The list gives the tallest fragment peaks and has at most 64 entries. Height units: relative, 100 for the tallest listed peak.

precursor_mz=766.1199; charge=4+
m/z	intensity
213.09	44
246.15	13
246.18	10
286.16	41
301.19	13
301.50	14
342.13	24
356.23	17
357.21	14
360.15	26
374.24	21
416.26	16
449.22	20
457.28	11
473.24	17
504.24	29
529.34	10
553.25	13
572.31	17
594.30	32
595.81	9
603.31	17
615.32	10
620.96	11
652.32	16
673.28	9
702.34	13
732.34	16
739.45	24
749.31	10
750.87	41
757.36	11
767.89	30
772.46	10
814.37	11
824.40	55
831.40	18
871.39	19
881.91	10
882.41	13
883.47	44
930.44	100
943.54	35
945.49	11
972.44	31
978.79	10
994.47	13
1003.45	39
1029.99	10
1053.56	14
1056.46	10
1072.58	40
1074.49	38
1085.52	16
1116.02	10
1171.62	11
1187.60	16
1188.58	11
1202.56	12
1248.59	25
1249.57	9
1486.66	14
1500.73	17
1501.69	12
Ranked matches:
* KATGVDC(+57.02)VGDAKPDFPTDLEARDNDQVK - 99%
PTMs: carbamidomethylation on C7; Molecular formula: C128H205N37O48S; Precursor error: +1.5 ppm; Protein: ABC transporter substrate-binding protein (OGH68_23870, A0ABY6IDD0); Residues: 405-432; Organism: Streptomyces peucetius; Stretches of unproven order: K1-T3, G4-V5, G9-D10, T17-D18, A21-D23, N24-D25
Explained peaks:
246.18 y2 +VK
374.24 y3 +Q
603.31 y5 +ND
945.49 y8 +ARD
473.24 y8(2+)
1187.60 y10 +LE
594.30 y10(2+)
702.34 y12(2+) +TD
1500.73 y13 +P
750.87 y13(2+)
824.40 y14(2+) +F
881.91 y15(2+) +D
930.44 y16(2+) +P
1029.99 y18(2+) +AK
1116.02 y20(2+) +GD
301.19 b3 +KAT
457.28 b5 +GV
572.31 b6 +D
732.34 b7 +C(+57.02)
831.40 b8 +V
1003.45 b10 +GD
1074.49 b11 +A
994.47 b19(2+)
972.44 b27(3+)
356.23 y3-H2O
357.21 y3-NH3
814.37 b8-NH3
871.39 b9-NH3
1056.46 b11-H2O
1085.52 b21-H2O(2+)
213.09 int PD
673.28 int PDFPTD
882.41 y15(2+) isotope

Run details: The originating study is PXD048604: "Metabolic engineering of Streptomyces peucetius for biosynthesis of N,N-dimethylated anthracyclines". The sample originates from Streptomyces peucetius subsp. caesius. Enzyme: trypsin. Precursors were fragmented using HCD; instrument: Q Exactive HF.